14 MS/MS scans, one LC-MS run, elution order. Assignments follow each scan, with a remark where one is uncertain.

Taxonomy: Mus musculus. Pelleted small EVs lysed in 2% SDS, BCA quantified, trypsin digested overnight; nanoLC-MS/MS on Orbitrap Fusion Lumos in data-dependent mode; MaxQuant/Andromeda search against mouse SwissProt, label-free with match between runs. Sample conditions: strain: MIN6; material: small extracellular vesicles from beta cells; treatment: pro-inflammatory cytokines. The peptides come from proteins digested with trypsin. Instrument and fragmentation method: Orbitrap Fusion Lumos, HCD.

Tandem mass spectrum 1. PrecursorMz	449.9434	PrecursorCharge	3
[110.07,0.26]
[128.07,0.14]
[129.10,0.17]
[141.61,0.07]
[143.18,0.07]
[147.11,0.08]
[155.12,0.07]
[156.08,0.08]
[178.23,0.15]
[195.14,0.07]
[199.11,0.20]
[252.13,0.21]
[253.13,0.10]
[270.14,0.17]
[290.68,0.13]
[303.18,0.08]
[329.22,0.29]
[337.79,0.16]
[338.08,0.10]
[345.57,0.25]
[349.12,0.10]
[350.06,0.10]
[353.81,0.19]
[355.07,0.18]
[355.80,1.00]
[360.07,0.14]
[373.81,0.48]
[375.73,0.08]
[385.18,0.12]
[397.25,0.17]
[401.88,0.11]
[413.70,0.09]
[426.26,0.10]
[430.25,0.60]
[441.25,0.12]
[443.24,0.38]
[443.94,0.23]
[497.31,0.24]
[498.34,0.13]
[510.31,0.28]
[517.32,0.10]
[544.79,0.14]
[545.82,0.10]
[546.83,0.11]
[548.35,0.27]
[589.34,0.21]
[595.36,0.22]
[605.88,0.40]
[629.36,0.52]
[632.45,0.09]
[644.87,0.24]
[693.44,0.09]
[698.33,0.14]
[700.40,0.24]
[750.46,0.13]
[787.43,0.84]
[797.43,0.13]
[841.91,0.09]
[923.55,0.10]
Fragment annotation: nothing assigned
Putative peptide: no reliable match

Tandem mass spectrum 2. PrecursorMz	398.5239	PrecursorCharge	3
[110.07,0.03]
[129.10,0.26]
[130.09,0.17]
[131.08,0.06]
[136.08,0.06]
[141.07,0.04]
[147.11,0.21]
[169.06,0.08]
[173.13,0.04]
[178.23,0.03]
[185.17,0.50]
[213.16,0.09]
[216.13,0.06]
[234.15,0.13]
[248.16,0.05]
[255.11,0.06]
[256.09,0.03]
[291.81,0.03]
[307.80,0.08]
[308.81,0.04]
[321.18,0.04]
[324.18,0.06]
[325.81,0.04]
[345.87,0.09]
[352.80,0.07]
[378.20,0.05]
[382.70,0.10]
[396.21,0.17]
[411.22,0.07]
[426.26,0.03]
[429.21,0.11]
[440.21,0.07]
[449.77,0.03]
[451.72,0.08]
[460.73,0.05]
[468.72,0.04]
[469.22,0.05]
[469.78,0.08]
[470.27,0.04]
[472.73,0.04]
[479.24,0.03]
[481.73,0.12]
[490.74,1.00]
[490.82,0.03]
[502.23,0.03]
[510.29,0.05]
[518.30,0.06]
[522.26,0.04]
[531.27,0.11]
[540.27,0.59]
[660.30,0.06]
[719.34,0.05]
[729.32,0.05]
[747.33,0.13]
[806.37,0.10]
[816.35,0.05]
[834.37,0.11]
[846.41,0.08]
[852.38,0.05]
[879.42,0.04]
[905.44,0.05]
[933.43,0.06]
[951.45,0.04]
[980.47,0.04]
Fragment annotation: nothing assigned
Putative peptide: no peptide assigned

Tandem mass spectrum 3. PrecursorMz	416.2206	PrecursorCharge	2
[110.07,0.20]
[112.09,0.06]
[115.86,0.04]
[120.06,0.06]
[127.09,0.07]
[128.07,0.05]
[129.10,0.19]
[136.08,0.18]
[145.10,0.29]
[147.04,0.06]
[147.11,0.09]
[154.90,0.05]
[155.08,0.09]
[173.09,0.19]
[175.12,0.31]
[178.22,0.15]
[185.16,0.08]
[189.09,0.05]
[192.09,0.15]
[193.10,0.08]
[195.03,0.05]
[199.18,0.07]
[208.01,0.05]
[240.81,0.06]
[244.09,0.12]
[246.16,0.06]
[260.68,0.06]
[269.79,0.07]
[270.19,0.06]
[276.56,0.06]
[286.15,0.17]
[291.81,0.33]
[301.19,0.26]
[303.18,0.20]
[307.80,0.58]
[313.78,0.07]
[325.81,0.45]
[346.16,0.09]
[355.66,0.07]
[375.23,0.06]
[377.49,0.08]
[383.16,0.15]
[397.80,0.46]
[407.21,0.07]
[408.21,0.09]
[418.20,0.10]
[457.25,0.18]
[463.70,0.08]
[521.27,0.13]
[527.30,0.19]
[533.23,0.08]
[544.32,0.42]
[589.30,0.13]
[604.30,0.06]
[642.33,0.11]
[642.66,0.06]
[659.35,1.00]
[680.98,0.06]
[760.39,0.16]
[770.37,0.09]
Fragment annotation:
175.12	y1
303.18	y2
544.32	y4
659.35	y5
760.39	y6
173.09	b2
286.15	y2-NH3
527.30	y4-NH3
642.33	y5-NH3
155.08	b2-H2O
145.10	a2
407.21	precursor-H2O 2+
112.09	Imm-R-NH3
Putative peptide: ATDQLQR
Probability: 0.85

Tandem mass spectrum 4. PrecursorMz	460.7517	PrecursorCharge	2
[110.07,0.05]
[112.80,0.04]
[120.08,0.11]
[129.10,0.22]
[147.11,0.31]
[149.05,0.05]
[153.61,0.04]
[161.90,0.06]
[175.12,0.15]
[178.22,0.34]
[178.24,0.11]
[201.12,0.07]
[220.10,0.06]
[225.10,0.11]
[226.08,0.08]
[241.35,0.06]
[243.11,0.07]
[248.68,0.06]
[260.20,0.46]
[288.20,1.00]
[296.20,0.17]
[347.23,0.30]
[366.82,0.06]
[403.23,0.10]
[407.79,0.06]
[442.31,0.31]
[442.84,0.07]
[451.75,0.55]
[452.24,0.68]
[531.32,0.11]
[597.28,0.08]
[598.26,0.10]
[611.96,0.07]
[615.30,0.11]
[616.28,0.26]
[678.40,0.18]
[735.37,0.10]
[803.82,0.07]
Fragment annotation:
175.12	y1
288.20	y2
403.23	y3
531.32	y4
678.40	y5
243.11	b2
225.10	b2-H2O
226.08	b2-NH3
615.30	b5-H2O
616.28	b5-NH3
451.75	precursor-H2O 2+
452.24	precursor-NH3 2+
120.08	Imm-F
Putative peptide: QNFKDLR
Probability: 0.90

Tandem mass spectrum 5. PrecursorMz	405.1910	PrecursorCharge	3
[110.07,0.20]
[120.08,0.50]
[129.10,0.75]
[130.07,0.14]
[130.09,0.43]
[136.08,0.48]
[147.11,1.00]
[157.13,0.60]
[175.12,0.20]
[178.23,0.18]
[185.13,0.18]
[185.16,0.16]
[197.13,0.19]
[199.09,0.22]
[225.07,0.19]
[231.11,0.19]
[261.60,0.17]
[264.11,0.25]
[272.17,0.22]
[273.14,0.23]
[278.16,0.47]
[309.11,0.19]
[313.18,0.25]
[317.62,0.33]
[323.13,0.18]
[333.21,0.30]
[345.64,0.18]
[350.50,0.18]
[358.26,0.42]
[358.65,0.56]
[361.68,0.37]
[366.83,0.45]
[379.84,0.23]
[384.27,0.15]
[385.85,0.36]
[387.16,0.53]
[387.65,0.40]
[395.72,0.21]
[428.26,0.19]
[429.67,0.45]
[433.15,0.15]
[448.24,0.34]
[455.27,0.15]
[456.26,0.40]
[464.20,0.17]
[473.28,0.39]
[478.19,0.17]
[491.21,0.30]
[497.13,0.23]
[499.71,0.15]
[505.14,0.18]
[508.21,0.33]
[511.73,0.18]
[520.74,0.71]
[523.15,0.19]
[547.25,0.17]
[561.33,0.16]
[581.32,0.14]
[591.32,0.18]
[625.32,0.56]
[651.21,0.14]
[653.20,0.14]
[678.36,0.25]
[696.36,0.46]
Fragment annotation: nothing assigned
Putative peptide: unassigned

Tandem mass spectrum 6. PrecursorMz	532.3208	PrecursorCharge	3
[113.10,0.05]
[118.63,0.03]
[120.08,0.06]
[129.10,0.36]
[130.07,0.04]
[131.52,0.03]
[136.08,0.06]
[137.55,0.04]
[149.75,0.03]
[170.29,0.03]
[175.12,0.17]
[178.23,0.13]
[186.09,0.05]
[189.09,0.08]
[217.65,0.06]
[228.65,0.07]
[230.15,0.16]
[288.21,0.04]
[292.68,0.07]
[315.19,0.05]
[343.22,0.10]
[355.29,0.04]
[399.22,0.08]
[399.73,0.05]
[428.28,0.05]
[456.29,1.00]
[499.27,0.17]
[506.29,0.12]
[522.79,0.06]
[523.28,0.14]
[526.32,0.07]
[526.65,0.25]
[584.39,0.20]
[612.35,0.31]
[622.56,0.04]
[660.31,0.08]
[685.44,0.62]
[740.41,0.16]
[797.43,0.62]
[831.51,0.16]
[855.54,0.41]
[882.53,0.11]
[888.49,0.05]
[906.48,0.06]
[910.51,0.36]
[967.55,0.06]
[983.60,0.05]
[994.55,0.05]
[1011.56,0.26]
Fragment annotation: nothing assigned
Putative peptide: no peptide assigned

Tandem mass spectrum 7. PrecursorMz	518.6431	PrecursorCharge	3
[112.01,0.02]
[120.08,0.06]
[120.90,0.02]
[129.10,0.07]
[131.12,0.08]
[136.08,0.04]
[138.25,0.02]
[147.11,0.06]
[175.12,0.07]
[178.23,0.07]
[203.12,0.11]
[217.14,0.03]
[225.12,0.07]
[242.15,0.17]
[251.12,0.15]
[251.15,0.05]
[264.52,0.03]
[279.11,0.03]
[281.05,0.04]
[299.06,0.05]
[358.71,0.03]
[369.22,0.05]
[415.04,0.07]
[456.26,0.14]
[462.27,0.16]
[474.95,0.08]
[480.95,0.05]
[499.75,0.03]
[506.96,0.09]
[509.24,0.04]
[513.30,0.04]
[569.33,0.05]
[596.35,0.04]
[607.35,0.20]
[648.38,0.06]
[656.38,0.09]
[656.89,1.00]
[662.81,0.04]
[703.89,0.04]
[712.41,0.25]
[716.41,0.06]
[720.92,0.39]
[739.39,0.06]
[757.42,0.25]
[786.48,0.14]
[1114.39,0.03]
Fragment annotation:
175.12	y1
716.41	y6
358.71	y6 2+
607.35	y10 2+
656.89	y11 2+
720.92	y12 2+
480.95	y12 3+
242.15	b2
648.38	y11-NH3 2+
712.41	y12-NH3 2+
225.12	b2-NH3
Putative peptide: LQVLRLDGNEIKR
Probability: 0.90

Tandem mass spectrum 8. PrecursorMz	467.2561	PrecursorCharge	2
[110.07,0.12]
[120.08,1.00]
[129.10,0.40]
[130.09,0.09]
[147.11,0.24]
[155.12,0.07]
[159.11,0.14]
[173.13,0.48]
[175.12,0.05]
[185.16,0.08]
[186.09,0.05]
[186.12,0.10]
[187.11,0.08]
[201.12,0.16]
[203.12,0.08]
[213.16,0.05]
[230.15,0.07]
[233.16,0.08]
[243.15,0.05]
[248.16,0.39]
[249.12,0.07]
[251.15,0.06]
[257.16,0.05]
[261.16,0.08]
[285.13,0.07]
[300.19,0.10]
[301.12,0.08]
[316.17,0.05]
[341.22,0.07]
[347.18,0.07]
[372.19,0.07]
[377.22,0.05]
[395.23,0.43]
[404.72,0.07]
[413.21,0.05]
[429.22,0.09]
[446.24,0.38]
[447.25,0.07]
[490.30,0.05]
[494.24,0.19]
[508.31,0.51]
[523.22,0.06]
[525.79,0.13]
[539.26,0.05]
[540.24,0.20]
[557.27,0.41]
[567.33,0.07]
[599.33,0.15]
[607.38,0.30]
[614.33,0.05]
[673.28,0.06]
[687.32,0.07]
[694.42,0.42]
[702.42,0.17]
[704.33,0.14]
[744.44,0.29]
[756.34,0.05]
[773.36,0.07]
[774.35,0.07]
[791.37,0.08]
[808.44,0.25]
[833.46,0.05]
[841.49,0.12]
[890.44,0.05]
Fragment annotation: nothing assigned
Putative peptide: none found

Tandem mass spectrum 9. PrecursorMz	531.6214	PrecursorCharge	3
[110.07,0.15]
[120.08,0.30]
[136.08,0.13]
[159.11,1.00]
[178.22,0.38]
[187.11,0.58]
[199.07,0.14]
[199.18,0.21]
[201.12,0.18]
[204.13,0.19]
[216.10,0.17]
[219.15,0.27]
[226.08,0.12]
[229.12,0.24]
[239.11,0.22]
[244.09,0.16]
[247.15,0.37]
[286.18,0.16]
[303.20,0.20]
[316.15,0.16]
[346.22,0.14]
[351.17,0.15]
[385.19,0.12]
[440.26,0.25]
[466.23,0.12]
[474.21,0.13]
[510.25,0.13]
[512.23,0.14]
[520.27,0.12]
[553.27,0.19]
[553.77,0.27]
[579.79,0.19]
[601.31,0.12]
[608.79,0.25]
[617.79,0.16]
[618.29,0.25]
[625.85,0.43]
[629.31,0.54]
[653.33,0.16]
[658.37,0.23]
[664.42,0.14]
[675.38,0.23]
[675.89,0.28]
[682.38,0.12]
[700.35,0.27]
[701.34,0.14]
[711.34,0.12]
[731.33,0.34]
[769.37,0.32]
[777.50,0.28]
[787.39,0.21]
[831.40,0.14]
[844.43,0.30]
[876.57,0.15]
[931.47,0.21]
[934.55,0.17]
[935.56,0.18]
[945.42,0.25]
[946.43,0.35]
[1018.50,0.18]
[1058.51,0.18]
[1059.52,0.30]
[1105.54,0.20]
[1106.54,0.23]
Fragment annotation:
664.42	y6
777.50	y7
876.57	y8
625.85	y11 2+
675.38	y12 2+
244.09	b2
226.08	b2-H2O
216.10	a2
110.07	Imm-H
675.89	y12 2+ M+1
Putative peptide: NEVDMQVLHLLGPK
Probability: 0.50
Another precursor seems to contribute: HTFSGVASVESSSGEAFHVGK (4+), giving y2 204.13, b2 239.11, y3 303.20, y4 440.26, b6 629.31, y6 658.37, b7 700.35, y8 844.43, y10 1018.50, y11 1105.54

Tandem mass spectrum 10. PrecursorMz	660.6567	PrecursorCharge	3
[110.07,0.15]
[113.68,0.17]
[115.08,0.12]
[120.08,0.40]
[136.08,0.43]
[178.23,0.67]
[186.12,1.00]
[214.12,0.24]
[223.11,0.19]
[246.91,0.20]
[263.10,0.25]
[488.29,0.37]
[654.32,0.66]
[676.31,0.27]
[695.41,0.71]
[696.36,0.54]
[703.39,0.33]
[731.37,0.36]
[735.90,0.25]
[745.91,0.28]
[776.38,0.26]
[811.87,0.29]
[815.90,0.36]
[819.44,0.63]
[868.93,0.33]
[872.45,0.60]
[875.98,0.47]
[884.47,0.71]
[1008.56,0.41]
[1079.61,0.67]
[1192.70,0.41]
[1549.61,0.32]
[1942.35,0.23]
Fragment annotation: nothing assigned
Putative peptide: no reliable match

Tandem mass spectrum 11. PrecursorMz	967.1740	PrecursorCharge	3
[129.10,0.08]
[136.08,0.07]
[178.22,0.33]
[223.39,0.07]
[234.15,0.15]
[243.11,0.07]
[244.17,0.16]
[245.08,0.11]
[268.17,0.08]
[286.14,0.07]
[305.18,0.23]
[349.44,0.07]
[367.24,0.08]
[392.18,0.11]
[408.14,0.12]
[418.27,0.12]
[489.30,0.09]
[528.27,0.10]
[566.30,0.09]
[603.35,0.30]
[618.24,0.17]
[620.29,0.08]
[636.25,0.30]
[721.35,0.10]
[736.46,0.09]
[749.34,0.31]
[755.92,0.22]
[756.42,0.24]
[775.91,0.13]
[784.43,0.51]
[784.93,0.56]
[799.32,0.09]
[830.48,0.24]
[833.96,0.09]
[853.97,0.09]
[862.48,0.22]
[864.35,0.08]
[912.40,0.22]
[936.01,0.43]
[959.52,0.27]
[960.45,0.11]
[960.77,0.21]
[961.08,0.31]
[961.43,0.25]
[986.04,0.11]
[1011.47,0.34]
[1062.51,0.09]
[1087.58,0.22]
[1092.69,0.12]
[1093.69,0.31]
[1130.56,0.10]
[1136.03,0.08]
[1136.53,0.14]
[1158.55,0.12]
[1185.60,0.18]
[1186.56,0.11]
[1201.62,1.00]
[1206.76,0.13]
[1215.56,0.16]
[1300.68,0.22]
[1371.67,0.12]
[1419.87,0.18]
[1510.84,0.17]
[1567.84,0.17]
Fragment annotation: nothing assigned
Putative peptide: not identified

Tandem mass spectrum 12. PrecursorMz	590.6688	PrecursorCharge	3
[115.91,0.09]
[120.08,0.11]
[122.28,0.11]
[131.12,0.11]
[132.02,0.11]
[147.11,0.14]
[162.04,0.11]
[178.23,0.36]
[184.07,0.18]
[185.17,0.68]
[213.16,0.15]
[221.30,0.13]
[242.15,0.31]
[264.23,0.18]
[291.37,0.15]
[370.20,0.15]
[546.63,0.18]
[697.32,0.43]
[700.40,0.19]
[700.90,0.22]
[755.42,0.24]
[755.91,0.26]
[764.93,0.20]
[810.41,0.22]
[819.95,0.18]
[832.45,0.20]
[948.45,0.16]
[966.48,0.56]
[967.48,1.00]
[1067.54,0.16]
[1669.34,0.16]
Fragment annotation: nothing assigned
Putative peptide: not identified

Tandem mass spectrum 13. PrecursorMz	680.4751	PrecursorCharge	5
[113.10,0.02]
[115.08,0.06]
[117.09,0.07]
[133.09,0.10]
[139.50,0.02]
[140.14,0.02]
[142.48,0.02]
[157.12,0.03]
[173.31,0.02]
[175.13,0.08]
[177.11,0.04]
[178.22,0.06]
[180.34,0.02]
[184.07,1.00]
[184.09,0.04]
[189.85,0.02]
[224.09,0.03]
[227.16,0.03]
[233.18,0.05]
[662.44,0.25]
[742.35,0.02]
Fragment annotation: nothing assigned
Putative peptide: no confident match

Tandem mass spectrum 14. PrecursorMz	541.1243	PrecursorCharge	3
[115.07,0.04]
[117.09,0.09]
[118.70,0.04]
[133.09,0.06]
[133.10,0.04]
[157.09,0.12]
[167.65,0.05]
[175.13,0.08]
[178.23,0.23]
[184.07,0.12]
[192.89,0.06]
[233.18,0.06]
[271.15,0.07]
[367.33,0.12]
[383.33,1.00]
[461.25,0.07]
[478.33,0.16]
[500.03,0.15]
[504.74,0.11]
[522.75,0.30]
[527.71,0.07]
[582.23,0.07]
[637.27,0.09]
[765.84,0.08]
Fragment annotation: nothing assigned
Putative peptide: none found